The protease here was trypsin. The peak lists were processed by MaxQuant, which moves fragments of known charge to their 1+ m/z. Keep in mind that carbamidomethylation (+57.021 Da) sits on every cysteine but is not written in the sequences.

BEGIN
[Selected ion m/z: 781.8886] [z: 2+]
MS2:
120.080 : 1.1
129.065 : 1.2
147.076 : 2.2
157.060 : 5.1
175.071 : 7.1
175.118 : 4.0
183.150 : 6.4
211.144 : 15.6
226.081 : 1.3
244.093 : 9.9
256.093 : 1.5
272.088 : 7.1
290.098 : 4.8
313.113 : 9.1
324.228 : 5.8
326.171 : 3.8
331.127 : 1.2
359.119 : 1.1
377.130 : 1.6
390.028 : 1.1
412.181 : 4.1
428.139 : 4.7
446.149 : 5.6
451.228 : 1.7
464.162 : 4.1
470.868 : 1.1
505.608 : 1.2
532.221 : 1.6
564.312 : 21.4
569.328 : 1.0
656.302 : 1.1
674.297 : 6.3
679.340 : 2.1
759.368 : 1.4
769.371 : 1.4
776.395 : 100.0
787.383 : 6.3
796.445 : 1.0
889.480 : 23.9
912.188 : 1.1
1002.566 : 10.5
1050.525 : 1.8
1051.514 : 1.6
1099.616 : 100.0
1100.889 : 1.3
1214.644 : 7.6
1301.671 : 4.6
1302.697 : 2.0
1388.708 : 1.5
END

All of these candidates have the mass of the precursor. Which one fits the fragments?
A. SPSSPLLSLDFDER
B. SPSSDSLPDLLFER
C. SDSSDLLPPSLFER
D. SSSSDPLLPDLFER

Candidate D. The number of matched b and y ions is 1 for A, 6 for B, 5 for C and 15 for D.

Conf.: 0.99
Peak identities:
1099.62 → y9
776.40 → y6
889.48 → y7
564.31 → y4
211.14 → int. PL
1002.57 → y8
244.09 → b3-18
1214.64 → y10
175.07 → b2
272.09 → int. SSD-18
183.15 → int. PL-28
674.30 → b7
787.38 → b8
324.23 → int. PLL
446.15 → b5-18
157.06 → b2-18
290.10 → int. SSD
1301.67 → y11
464.16 → b5
175.12 → y1
326.17 → int. DPL
147.08 → a2
679.34 → y5
451.23 → y3
377.13 → int. SSSD
1388.71 → y12
769.37 → b8-18
759.37 → y6-17
331.13 → b4-18
120.08 → imm F